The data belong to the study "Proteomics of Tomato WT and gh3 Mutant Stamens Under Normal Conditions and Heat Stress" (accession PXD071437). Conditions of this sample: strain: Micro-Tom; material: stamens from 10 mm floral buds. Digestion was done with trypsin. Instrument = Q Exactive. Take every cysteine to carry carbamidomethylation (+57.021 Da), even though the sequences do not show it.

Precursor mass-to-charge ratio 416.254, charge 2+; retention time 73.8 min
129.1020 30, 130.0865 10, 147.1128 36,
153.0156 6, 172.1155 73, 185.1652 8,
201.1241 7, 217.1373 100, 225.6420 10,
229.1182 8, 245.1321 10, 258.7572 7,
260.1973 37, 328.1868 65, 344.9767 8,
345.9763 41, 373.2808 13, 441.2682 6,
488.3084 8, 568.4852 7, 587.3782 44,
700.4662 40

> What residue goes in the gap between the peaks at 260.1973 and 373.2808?
The step is 113.0835; leucine or isoleucine (L/I) has residue mass 113.0841 and matches it.

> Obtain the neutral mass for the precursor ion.
Computed: 830.493 Da. Method: (m/z − 1.00728) × 2.

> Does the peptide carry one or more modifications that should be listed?
Nope.

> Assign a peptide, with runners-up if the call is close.
* MLVDILK | secure, 99%

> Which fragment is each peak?
147.1128 -> y1, 260.1973 -> y2, 373.2808 -> y3, 488.3084 -> y4, 587.3782 -> y5, 700.4662 -> y6, 245.1321 -> b2, 129.1020 -> y1-H2O, 130.0865 -> y1-NH3, 217.1373 -> a2, 201.1241 -> internal-DI-CO, 229.1182 -> internal-DI, 328.1868 -> internal-LVD, 441.2682 -> internal-LVDI

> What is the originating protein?
Fructokinase-2 (LOC101261091, A0A3Q7IVX9), residues 68 to 74.